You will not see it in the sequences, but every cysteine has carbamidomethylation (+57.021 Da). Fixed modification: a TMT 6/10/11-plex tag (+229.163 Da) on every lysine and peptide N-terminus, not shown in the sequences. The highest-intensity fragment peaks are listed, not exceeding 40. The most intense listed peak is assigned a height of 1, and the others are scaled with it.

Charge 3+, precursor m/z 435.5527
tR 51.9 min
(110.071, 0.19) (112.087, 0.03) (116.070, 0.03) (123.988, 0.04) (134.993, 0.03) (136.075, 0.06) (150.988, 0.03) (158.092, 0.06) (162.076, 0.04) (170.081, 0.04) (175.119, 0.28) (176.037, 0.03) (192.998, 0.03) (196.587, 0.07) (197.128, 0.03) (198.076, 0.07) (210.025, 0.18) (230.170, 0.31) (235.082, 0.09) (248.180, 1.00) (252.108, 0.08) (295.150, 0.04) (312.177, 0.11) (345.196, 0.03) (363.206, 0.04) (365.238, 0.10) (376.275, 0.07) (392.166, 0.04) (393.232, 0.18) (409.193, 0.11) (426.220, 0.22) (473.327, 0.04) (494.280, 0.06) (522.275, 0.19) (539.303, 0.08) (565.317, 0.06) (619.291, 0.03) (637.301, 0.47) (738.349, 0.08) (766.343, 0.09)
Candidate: YEDEINHR
Est. probability: 99%
Mods: only the fixed ones
Backbone bonds with an ion: 7 of 7
Taxon: Homo sapiens
Observed mass: 1303.636 Da
Order not fixed by the main ion series: none
Matched peaks: y1 = 175.12, y2 = 312.18, y3 = 426.22, y4 = 539.30, b1 = 393.23, b2 = 522.28, b3 = 637.30, b4 = 766.34, y1-NH3 = 158.09, y2-NH3 = 295.15, y3-NH3 = 409.19, b3-H2O = 619.29, a1 = 365.24, a2 = 494.28, a4 = 738.35, NH internal = 252.11, immonium H = 110.07, immonium R-NH3 = 112.09, immonium Y = 136.08, cleaved tag = 230.17

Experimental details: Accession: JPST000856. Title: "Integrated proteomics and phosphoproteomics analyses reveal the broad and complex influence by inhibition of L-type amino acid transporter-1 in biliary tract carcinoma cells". Biological source: Homo sapiens. Sample conditions: strain: HuCCT1; material: biliary tract cancer cells; extract: whole proteome. Digestion of the proteins employed trypsin. Instrument of acquisition: Q Exactive.